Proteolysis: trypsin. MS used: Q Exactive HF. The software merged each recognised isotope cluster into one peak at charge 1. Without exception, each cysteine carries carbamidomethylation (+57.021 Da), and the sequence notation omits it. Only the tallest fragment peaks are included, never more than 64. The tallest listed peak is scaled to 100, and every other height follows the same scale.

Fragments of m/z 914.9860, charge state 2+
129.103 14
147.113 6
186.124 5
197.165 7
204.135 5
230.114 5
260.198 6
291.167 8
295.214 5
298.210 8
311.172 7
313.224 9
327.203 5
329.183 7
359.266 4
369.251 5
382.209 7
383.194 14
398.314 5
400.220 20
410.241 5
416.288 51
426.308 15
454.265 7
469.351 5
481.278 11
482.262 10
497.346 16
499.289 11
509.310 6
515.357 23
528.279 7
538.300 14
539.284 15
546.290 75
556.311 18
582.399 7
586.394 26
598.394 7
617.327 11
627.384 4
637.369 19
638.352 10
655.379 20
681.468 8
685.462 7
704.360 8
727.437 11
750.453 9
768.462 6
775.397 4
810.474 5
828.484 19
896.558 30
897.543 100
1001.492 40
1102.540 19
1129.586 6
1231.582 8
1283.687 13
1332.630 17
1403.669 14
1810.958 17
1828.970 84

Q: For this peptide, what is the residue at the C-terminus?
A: Residue: lysine (K).

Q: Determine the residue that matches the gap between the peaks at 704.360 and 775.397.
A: The spacing comes out at 71.037. That corresponds to alanine (A), residue mass 71.037.

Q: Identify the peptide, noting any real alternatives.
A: KALLATETPEASAPGTSGK 0.99

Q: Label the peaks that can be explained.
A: y1 (147.113), y2 (204.135), y3 (291.167), y6 (546.290), y7 (617.327), y8 (704.360), y9 (775.397), y11 (1001.492), y12 (1102.540), y13 (1231.582), y14 (1332.630), y15 (1403.669), b3 (313.224), b4 (426.308), b5 (497.346), b6 (598.394), b7 (727.437), b8 (828.484), b13 (1283.687), y1-H2O (129.103), y2-H2O (186.124), y6-H2O (528.279), b3-H2O (295.214), b8-H2O (810.474), b9-H2O++ (454.265), a4 (398.314), a5 (469.351), prec (1828.970), internal ASA (230.114), internal ALLA (369.251)

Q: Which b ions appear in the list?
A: b3, b4, b5, b6, b7, b8 and b13.

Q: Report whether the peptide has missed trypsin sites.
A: Count: 1. Location: after K1.

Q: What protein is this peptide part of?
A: Ribosomal L1 domain-containing protein 1 (Rsl1d1, Q8BVY0), residues 392 to 410.